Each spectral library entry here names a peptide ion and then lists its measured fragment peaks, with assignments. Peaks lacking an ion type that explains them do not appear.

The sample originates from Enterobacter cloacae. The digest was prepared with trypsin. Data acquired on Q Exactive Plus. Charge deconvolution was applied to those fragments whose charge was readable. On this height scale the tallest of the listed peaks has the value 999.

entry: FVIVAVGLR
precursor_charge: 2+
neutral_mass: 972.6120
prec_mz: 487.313
moz: [72.082,86.097,112.087,120.081,143.118,158.093,171.113,175.119,185.165,213.160,219.150,247.144,271.177,284.198,288.202,327.203,328.199,345.225,360.229,427.266,444.293,498.306,515.331,614.401,710.461,727.484,826.551]
relInt: [194,602,12,655,21,24,13,131,157,101,756,479,12,27,12,10,37,74,93,27,120,15,552,609,15,999,52]
annotation: ["imm V","imm L/I","imm R-NH3","imm F","int. VA-CO","y(1)-NH3","int. VA","y(1)","int. VI-CO","int. VI","a(2)","b(2)","y(2)-NH3","int. IVA","y(2)","int. VAVG","y(3)-NH3","y(3)","b(3)","y(4)-NH3","y(4)","y(5)-NH3","y(5)","y(6)","y(7)-NH3","y(7)","y(8)"]
Confidence: confident

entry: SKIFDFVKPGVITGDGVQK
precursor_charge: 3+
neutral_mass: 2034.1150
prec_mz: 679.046
moz: [147.113,155.082,187.144,198.124,215.139,216.135,228.171,254.150,257.161,258.145,263.103,270.182,275.171,311.208,329.219,362.171,376.188,410.172,431.263,476.291,509.241,523.257,546.290,591.319,603.312,704.358,722.910,817.442,837.449,973.532,1070.586,1198.683,1559.846,1706.915,1820.000]
relInt: [73,45,125,56,88,332,41,53,51,68,96,68,63,117,205,32,77,192,142,36,81,60,34,63,104,217,35,184,91,99,999,237,122,398,273]
annotation: ["y(1)","int. PG","int. IT-CO","b(2)-H2O","int. IT","b(2)","int. VK","int. PGV","y(2)-H2O","y(2)-NH3","int. FD","int. GVI","y(2)","b(3)-H2O","b(3)","int. DFV","int. IFD","int. FDF","y(4)","b(4)","int. FDFV","int. IFDF","y(5)","b(5)","y(6)","y(7)","y(14)++","y(8)","b(7)","y(10)","y(11)","y(12)","y(15)","y(16)","y(17)"]
Confidence: confident

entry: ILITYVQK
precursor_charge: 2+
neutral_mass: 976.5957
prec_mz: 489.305
moz: [72.082,84.045,84.082,86.097,101.072,129.103,136.076,147.113,199.181,215.139,227.176,257.161,258.145,265.119,275.172,364.187,374.240,378.203,477.272,537.305,638.351,751.436,864.521]
relInt: [106,95,37,999,86,62,160,26,380,28,185,41,68,33,76,23,71,35,31,63,160,294,85]
annotation: ["imm V","imm Q-NH3","imm K-NH3","imm L/I","imm Q","y(1)-H2O","imm Y","y(1)","a(2)","int. IT","b(2)","y(2)-H2O","y(2)-NH3","int. TY","y(2)","int. TYV","y(3)","int. ITY","int. ITYV","y(4)","y(5)","y(6)","y(7)"]
Confidence: confident

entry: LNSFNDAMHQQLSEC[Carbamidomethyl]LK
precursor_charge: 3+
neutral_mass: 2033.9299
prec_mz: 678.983
moz: [147.113,183.113,200.140,201.123,202.082,211.108,228.135,260.198,297.155,298.138,301.114,315.167,420.228,549.272,636.301,672.823,749.390,860.427,988.483,1005.505,1142.567,1273.599,1459.665,1573.711,1720.778,1789.807,1807.811,1904.846,1921.863]
relInt: [254,330,107,80,112,259,382,126,111,87,79,105,223,126,486,173,234,99,164,364,541,118,242,517,477,155,999,176,316]
annotation: ["y(1)","int. LS-H2O","a(2)","int. LS","int. NS","b(2)-NH3","b(2)","y(2)","b(3)-H2O","b(3)-NH3","int. NDA","b(3)","y(3)","y(4)","y(5)","y(11)++","y(6)","y(7)-NH3","y(8)-NH3","y(8)","y(9)","y(10)","y(12)","y(13)","y(14)","y(15)-H2O","y(15)","y(16)-NH3","y(16)"]
Confidence: confident